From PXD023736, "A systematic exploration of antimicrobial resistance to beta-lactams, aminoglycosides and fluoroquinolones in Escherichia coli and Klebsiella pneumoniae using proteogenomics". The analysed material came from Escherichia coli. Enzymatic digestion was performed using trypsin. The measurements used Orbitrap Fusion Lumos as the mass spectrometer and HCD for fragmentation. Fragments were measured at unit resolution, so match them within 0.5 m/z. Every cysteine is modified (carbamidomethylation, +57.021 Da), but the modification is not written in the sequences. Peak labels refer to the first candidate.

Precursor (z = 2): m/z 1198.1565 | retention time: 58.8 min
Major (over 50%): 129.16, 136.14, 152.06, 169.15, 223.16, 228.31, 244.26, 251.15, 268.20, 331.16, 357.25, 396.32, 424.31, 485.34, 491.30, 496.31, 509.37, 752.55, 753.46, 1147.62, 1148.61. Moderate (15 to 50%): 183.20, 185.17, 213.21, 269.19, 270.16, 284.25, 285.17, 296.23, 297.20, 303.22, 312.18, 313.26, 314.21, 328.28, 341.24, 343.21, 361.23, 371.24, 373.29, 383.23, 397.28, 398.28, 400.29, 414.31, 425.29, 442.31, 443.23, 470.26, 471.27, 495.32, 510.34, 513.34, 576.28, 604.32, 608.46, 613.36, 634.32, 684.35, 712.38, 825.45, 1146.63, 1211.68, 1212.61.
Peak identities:
ion	m/z
y2	244.26
y3	357.25
y4	485.34
y7	752.55
b2	129.16
b4	331.16
b5	491.30
b6	604.32
y7 13C	753.46
Proposed peptide: GADSCLVSIAGEGLVDVPAVKLPK (prob. 90%)
Modified residues: only the fixed ones
Matched intensity: 17%
Bonds covered: 8 of 23
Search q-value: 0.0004
From protein: 2-dehydro-3-deoxygluconokinase (kdgK, P37647)
Protein's organism: Escherichia coli
Precursor neutral mass: 2394.298 Da